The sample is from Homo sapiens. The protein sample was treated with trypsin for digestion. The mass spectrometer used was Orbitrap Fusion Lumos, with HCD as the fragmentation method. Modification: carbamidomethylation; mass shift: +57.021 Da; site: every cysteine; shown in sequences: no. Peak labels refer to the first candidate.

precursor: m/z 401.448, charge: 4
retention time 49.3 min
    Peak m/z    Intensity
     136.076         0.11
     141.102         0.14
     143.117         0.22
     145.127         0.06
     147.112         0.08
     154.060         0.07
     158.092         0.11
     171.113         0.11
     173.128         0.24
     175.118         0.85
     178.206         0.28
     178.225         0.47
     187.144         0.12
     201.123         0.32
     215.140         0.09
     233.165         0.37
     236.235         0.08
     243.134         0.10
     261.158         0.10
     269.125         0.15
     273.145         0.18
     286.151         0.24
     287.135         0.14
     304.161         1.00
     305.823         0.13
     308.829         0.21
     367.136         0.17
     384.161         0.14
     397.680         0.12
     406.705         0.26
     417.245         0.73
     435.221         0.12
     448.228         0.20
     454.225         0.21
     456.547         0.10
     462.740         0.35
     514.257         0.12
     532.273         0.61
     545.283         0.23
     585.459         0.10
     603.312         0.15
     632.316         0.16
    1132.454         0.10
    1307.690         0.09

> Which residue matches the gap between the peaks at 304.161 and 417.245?
The interval measures 113.084 and matches leucine or isoleucine (L/I), residue mass 113.084.

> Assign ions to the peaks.
175.12 [y1], 304.16 [y2], 417.25 [y3], 532.27 [y4], 603.31 [y5], 261.16 [b2], 435.22 [b6++], 158.09 [y1-NH3], 286.15 [y2-H2O], 287.14 [y2-NH3], 514.26 [y4-H2O], 233.17 [a2], 215.14 [LE-CO internal], 243.13 [LE internal], 367.14 [HND internal]

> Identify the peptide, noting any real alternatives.
LFK(+114.04)HNDMADLER 99%

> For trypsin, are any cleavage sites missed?
None.

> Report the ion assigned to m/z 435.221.
That's b6++ at m/z 435.221, in other words the first 6 residues (LFKHND), charge 2+.